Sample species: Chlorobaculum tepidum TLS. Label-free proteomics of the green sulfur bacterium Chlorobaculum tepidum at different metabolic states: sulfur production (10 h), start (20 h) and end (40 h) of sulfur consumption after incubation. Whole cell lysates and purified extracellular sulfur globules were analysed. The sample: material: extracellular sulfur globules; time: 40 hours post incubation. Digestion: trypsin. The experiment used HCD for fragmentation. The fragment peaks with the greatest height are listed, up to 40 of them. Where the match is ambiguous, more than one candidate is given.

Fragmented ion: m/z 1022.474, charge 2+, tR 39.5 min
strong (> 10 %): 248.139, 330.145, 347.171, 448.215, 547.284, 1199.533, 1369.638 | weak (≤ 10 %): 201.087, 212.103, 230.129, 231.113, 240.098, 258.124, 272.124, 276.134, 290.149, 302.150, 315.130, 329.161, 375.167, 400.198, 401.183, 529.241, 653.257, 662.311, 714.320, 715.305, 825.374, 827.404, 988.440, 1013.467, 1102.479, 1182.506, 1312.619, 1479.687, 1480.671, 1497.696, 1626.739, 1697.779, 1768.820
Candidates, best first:
1. QFAAEQGLPNYYDVGTDR: 0.99
Modified residues: none
Formula: C90H130N24O31
Calculated mass: 2042.9334 Da
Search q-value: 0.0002
Protein: 3-isopropylmalate dehydratase, large subunit, putative (CT0614, Q8KER8)
Position in protein: 86-103
Taxon: Chlorobaculum tepidum
Precursor neutral mass: 2042.933 Da
Order not shown by the fragments: Q1-F2, G15-T16, D17-R18
Labelled peaks:
201.087	internal AE
212.103	internal PN
248.139	a2
258.124	b2-18
272.124	internal AAE
276.134	b2
290.149	y2
315.130	internal EQG
329.161	b3-18
330.145	b3-17
347.171	b3
375.167	internal PNY
400.198	b4-18
401.183	b4-17
448.215	y4
529.241	b5-18
547.284	y5
653.257	internal PNYYD
662.311	y6
714.320	b7-18
715.305	b7-17
825.374	y7
827.404	b8-18
988.440	y8
1013.467	parent-18^2
1102.479	y9
1182.506	y10-17
1199.533	y10
1312.619	y11
1369.638	y12
1479.687	y13-18
1480.671	y13-17
1497.696	y13
1626.739	y14
1697.779	y15
1768.820	y16